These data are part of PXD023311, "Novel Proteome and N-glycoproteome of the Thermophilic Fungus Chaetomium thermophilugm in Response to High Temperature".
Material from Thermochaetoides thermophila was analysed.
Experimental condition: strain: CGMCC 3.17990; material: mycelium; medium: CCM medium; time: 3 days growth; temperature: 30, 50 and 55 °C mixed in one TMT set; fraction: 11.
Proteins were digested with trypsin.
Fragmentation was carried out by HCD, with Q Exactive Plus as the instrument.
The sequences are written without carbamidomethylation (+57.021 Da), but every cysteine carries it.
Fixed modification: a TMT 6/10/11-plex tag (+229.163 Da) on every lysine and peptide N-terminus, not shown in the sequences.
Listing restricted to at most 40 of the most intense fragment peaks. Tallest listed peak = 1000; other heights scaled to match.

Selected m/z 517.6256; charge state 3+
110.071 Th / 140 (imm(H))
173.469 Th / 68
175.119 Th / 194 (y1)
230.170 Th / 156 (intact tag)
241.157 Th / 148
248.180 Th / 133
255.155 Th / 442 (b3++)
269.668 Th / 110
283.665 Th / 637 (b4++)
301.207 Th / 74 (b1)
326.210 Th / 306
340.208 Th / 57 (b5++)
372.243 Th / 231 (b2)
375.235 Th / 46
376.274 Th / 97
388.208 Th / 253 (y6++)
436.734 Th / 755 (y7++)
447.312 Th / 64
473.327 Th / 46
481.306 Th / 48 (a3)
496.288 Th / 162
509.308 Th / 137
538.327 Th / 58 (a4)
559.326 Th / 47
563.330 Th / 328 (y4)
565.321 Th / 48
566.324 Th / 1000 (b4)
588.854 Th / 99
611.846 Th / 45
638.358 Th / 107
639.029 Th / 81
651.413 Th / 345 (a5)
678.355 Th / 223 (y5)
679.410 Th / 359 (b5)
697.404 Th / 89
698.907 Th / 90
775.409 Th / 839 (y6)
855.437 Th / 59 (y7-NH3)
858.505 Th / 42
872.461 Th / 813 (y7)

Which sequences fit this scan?
AAHGIPPDFLQR
ID confidence: secure, 99%

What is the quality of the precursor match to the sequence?
Calculated m/z: 517.6262; error: -1.2 ppm.